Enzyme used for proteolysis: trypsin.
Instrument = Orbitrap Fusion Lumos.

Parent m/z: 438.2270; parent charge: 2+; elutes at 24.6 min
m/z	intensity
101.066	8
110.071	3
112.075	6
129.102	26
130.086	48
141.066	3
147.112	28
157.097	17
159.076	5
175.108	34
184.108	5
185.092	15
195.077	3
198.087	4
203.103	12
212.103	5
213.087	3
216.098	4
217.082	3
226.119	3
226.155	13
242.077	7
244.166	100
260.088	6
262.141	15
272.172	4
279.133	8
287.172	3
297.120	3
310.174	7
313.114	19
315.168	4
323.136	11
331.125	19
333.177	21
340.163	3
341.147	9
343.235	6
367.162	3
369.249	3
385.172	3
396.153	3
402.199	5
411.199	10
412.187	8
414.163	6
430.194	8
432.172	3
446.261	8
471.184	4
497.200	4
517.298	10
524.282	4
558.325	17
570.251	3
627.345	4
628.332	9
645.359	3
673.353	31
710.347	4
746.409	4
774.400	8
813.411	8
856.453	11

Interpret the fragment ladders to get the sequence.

A precursor at m/z 438.2270 with charge 2+ means a neutral mass of 874.439 Da.

y series, reading in from the C-terminus, initial value water plus a proton (19.018):
y1 147.112: +128.094 = K
y2 244.166: +97.054 = P
y3 343.235: +99.069 = V
y? 558.325: +215.090 = tentatively N + T, or Q + S, order unknown
y? 673.353: +115.028 = D
y? 774.400: +101.047 = T
How far from the last y ion to MH+? 101.05 = T

So far the sequence reads TTD[215.090 Da]VPK, with masses in place of the unread parts.

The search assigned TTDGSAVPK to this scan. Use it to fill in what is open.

The gap of 215.090 is GSA, calculated 215.091.
The whole peptide comes to 874.440 Da, against 874.439 measured.

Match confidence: near certain
Fragment ions:
* 129.102 = y1-H2O
* 130.086 = y1-NH3
* 141.066 = internal SA-H2O
* 147.112 = y1
* 159.076 = internal SA
* 175.108 = a2
* 185.092 = b2-H2O
* 198.087 = internal GSA-H2O
* 203.103 = b2
* 216.098 = internal GSA
* 217.082 = internal TD
* 226.155 = y2-H2O
* 242.077 = internal DGS-H2O
* 244.166 = y2
* 260.088 = internal DGS
* 315.168 = internal GSAV
* 331.125 = internal DGSA
* 343.235 = y3
* 558.325 = y6
* 673.353 = y7
* 774.400 = y8